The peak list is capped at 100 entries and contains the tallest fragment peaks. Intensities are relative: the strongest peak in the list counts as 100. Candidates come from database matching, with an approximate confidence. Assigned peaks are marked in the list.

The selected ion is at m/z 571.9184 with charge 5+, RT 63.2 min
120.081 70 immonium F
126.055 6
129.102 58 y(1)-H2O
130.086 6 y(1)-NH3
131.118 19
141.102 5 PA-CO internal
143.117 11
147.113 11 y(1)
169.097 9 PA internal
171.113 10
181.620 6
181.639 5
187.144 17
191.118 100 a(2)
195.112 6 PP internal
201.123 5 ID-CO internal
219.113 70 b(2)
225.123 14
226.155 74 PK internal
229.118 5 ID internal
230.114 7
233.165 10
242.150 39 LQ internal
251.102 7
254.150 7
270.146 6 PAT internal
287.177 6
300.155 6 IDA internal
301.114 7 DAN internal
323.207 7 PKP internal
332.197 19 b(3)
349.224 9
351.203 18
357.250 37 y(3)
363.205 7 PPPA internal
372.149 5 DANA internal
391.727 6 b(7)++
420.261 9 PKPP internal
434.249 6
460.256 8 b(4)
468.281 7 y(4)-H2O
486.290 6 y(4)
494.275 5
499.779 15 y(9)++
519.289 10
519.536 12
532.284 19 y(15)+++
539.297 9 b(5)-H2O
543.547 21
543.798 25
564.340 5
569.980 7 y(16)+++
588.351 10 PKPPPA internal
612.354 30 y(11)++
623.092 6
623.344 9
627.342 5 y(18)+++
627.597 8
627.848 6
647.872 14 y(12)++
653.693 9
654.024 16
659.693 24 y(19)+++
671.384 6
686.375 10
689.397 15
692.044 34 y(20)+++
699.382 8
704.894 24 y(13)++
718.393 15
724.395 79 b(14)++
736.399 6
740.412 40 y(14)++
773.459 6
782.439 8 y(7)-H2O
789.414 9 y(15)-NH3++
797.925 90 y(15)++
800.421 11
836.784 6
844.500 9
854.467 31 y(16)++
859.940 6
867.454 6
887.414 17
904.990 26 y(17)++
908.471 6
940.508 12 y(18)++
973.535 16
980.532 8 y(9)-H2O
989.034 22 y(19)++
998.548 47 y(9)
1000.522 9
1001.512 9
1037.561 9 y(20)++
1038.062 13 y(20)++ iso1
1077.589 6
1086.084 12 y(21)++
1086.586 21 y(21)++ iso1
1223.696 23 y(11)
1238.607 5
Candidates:
- AFLQPKPPPATIDANAPKPTGEKEPLK: 0.99
PTMs: none | Chemical formula: C131H211N33O38 | Calculated monoisotopic mass: 2854.5593 Da | Precursor neutral mass: 2854.556 Da | Cleavage: one end was not made by the enzyme | Order taken from the database: A1-F2, P5-K6, P17-K18, P19-K23, P25-L26

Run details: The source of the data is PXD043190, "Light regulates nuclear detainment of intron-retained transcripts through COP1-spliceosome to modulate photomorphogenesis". The sample material stems from Arabidopsis thaliana. Conditions of this sample: genotype: DCS1 overexpression (YFP tag); treatment: immunoprecipitation bait DCS1 (YFP tag). Digestion: trypsin. The measurements used Orbitrap Fusion as the mass spectrometer and HCD for fragmentation.